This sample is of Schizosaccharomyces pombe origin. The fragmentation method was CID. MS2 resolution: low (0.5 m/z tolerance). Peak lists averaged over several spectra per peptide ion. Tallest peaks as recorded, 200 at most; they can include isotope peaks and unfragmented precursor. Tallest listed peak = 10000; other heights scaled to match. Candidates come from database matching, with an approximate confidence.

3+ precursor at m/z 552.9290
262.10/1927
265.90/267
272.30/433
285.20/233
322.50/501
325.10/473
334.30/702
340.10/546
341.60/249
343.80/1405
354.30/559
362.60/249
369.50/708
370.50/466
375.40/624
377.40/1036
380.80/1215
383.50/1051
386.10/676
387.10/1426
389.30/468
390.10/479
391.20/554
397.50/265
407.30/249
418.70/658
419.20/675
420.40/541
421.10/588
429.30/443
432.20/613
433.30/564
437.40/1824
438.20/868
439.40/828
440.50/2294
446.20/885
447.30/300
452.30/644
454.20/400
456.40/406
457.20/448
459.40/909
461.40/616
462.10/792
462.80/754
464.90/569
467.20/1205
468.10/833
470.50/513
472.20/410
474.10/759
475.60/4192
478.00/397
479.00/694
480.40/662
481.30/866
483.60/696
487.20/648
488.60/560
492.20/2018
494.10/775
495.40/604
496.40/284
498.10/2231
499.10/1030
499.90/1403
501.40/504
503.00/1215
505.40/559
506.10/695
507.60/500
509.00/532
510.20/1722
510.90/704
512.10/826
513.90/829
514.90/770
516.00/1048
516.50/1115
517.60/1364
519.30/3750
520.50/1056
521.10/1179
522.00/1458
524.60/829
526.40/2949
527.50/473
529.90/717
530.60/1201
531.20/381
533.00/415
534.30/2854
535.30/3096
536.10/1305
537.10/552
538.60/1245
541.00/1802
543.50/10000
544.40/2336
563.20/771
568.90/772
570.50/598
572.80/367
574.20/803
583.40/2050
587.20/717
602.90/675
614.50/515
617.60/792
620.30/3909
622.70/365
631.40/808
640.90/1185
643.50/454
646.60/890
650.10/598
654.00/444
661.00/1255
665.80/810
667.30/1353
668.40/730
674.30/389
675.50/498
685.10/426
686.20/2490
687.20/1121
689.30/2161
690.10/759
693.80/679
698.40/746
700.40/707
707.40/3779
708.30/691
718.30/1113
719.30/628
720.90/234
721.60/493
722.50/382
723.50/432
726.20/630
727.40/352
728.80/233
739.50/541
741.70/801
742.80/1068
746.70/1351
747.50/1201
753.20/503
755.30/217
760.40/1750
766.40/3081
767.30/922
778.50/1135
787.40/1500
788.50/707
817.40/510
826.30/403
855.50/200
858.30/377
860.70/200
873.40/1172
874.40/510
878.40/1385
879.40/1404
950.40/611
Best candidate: HQNTWVLASGADDSR
P(correct): 0.99
Mods: none
Formula: C69H105N23O25
Monoisotopic mass: 1655.7652 Da
Bonds covered: 9 of 14
Residues whose order the peaks leave open: H1-T4, G10-A11, S14-R15
Peak assignments: y2 262.10, b7^2 440.50, y9^2 446.20, b8^2 475.60, b4 481.30, y4 492.20, b9^2 519.30, b11^2 583.40, y6 620.30, b12^2 640.90, b5 667.30, b5 iso1 668.40, y7 707.40, y7 iso1 708.30, y14^2 or y8-18 760.40, b6 766.40, b6 iso1 767.30, b7 879.40